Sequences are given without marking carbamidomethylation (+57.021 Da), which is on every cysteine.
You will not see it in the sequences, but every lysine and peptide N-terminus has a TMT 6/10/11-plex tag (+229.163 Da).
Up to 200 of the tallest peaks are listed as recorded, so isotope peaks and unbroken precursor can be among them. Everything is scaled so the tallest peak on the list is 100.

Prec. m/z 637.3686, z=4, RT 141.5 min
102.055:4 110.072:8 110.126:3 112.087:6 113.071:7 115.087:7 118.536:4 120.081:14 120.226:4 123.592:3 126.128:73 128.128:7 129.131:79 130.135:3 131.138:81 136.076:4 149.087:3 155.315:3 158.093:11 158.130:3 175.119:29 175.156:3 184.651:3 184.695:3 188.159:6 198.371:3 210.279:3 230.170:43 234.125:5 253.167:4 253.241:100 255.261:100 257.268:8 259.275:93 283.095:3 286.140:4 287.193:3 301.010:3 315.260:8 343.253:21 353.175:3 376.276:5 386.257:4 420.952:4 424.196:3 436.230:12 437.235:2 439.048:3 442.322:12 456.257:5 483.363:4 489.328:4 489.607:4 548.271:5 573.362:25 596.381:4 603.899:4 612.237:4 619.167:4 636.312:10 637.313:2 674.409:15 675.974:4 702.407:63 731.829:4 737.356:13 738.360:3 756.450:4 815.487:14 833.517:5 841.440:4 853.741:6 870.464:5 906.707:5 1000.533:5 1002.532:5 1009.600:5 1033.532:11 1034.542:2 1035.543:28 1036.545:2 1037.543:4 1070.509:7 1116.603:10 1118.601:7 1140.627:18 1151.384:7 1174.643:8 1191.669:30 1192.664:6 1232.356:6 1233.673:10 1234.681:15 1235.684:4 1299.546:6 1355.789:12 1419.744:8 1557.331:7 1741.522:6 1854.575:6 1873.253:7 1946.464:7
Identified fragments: y1 = 175.12 | y3 = 436.23 | y6 = 737.36 | y8 = 1191.67 | b1 = 343.25 | b2 = 442.32 | b3 = 573.36 | b4 = 702.41 | b5 = 815.49 | b10 = 1355.79 | y1-NH3 = 158.09 | y8-NH3 = 1174.64 | b8-NH3 = 1140.63 | a1 = 315.26 | a4 = 674.41 | int(ADV) = 286.14 | int(LRAD) = 456.26 | imm E = 102.06 | imm R-NH3 = 112.09 | imm F = 120.08 | intact tag = 230.17 | reporter ion = 126.13 | reporter ion = 128.13 | reporter ion = 129.13 | reporter ion = 130.14 | reporter ion = 131.14 | y3 isotope = 437.24 | y6 isotope = 738.36 | y8 isotope = 1192.66
Plausible peptides:
* IVMELRADVVPKTAENFR (confidence 99%)
Chemical formula: C108[13C]8H194N28[15N]2O31S
Monoisotopic mass: 2545.4456 Da
Error: -0.1 ppm
Intensity explained: 48%
Backbone bonds with an ion: 9 of 17
From protein: Peptidyl-prolyl cis-trans isomerase (MGAL_10B026660, A0A8B6BIH5)
Protein positions: 34-51
Measured neutral mass: 2545.445 Da

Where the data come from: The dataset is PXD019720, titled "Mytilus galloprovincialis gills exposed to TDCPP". Taxon: Mytilus galloprovincialis. Sample details: run type: fraction series; material: gills; mixed conditions: control, solvent control (acetone) and TDCPP 10 µg/L at 7 and 28 days; extract: high pH reversed-phase peptide fraction; fraction: fraction 7. Digestion enzyme: trypsin. The experiment used LTQ Orbitrap Elite as its mass spectrometer.